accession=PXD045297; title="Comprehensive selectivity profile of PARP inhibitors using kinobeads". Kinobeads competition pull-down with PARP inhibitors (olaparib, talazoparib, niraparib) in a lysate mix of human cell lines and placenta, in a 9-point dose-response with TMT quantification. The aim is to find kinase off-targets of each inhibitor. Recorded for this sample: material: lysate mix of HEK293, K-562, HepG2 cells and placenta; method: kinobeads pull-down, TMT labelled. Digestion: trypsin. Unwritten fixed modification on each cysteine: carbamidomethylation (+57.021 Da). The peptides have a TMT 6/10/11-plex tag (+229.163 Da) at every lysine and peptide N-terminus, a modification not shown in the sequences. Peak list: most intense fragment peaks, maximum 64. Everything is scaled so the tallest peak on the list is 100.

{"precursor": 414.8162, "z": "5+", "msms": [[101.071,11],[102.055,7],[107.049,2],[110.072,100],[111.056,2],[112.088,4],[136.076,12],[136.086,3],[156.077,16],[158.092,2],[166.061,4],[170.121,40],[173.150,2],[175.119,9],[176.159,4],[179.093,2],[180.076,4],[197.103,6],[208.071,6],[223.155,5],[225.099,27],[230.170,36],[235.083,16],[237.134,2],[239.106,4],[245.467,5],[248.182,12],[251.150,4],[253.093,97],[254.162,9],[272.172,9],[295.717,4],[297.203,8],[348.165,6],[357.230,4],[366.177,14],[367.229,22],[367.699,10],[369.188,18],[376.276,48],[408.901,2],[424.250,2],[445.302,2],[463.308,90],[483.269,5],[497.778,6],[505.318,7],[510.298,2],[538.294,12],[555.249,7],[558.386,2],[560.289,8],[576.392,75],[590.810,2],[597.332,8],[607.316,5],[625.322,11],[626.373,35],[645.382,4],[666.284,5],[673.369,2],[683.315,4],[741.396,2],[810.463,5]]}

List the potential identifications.
HGNSHQGEPRDYSK, probability 0.99

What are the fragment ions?
101.07 (imm. Q), 102.06 (imm. E), 110.07 (imm. H), 112.09 (imm. R-NH3), 136.08 (imm. Y), 223.16 (y2-H2O^2), 230.17 (whole tag), 367.23 (b1), 369.19 (int PRD), 376.28 (y1), 424.25 (b2), 445.30 (y2-H2O), 463.31 (y2), 497.78 (y6^2), 510.30 (a3), 538.29 (b3), 590.81 (y8^2), 597.33 (a4), 607.32 (b4-H2O), 625.32 (b4), 626.37 (y3), 741.40 (y4)